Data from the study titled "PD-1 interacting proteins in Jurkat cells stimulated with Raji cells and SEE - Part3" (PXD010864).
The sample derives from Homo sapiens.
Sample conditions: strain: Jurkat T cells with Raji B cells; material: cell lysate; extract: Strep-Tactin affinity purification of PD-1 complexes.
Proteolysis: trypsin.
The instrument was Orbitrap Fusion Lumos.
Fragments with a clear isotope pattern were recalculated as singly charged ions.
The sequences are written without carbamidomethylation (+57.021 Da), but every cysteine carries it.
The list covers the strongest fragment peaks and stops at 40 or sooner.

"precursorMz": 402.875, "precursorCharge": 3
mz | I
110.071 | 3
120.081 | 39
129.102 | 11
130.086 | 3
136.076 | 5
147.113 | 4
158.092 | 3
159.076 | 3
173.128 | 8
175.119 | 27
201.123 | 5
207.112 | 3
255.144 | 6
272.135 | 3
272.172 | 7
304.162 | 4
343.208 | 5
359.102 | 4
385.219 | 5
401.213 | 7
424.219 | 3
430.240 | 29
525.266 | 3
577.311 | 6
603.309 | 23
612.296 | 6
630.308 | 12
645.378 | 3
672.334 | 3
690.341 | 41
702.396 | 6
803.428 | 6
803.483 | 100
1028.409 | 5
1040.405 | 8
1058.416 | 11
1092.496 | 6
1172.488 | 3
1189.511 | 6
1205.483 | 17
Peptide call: KPESTSFSAPR
Conf.: very high
Modifications: none
Molecular formula: C52H83N15O18
Monoisotopic mass: 1205.6041 Da
Matched intensity: 33%
From protein: HAUS augmin-like complex subunit 8 (HAUS8, Q9BT25)
Organism: Homo sapiens
Observed mass: 1205.603 Da
Order not shown by the fragments: K1-S6
Peak identities:
m/z 120.081: F immonium
m/z 430.240: y4
m/z 175.119: y1
m/z 630.308: b6
m/z 272.172: y2
m/z 612.296: b6-H2O
m/z 577.311: y5
m/z 255.144: y2-NH3
m/z 343.208: y3
m/z 158.092: y1-NH3
m/z 525.266: b5-H2O
m/z 424.219: b4-H2O
m/z 207.112: y4-NH3++